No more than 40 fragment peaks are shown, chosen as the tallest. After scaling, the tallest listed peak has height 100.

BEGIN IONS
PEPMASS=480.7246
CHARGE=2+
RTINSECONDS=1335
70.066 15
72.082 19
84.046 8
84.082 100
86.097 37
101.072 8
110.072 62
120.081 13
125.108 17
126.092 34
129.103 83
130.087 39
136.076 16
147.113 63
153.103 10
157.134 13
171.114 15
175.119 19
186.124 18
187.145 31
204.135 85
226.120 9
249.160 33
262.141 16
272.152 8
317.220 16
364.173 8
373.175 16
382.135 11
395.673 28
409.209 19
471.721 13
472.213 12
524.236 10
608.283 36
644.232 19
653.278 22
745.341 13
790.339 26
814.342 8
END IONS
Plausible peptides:
* (ac)-KHEDFDK (confidence 90%)
Modifications: acetylation on the N-terminus | Intensity explained: 53% | From protein: Spectrin alpha chain, non-erythrocytic 1 (Sptan1, P16546) | Stretches of unproven order: none
Fragment assignments: y1 = 147.113, y2 = 262.141, y3 = 409.209, y4 = 524.236, y5 = 653.278, y6 = 790.339, y6^2+ = 395.673, b1 = 171.114, b6 = 814.342, y1-18 = 129.103, y1-17 = 130.087, precursor-18^2+ = 471.721, precursor-17^2+ = 472.213, internal HED = 382.135, Imm-E-18 = 84.046, Imm-K-17 = 84.082, Imm-H = 110.072, Imm-F = 120.081

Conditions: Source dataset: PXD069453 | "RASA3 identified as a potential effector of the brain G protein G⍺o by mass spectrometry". Source organism: Mus musculus. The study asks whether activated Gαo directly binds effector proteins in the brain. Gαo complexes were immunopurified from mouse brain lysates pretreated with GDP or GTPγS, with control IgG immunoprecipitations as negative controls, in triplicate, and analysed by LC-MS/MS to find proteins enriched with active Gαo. Digestion was done with trypsin. Which instrument and fragmentation? Q Exactive Plus and HCD.